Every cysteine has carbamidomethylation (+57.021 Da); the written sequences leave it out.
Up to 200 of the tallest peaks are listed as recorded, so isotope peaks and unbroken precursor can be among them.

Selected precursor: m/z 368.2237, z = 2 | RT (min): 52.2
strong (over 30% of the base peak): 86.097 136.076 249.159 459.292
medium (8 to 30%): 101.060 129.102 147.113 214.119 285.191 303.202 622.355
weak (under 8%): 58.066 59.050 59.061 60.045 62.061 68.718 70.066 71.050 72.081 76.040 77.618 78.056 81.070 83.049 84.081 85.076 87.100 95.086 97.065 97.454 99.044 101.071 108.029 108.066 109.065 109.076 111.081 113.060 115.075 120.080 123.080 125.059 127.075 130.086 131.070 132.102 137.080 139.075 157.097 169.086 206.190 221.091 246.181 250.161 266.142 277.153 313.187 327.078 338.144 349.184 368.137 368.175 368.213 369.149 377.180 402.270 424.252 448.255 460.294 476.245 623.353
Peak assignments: 147.113: y1 +K, 246.181: y2 +V, 303.202: y3 +G, 402.270: y4 +V, 459.292: y5 +G, 622.355: y6 +Y, 277.153: b2 +LY, 129.102: y1-H2O, 130.086: y1-NH3, 285.191: y3-H2O, 249.159: a2, 157.097: GV internal, 214.119: GVG internal, 221.091: YG internal, 313.187: GVGV internal, 377.180: YGVG internal, 72.081: imm(V), 84.081: imm(K-NH3), 86.097: imm(L/I), 136.076: imm(Y), 87.100: imm(L/I) isotope, 137.080: imm(Y) isotope, 250.161: a2 isotope, 460.294: y5 isotope, 623.353: y6 isotope
Interpretation: LYGVGVK
Reliability: confident, 99%
Modifications: none; Chemical formula: C35H58N8O9; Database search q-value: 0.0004; From protein: Alanine--tRNA ligase (CHLRE_02g143200v5, A0A2K3E3Y9); Observed mass: 734.433 Da; Stretches of unproven order: none

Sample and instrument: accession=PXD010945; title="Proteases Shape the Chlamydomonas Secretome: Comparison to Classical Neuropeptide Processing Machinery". Organism of origin: Chlamydomonas reinhardtii. Experimental condition: material: soluble secretome of mating gametes; extract: SDS-PAGE gel slice, tryptic digest. The sample was digested using trypsin. The measurements were made on Orbitrap Fusion.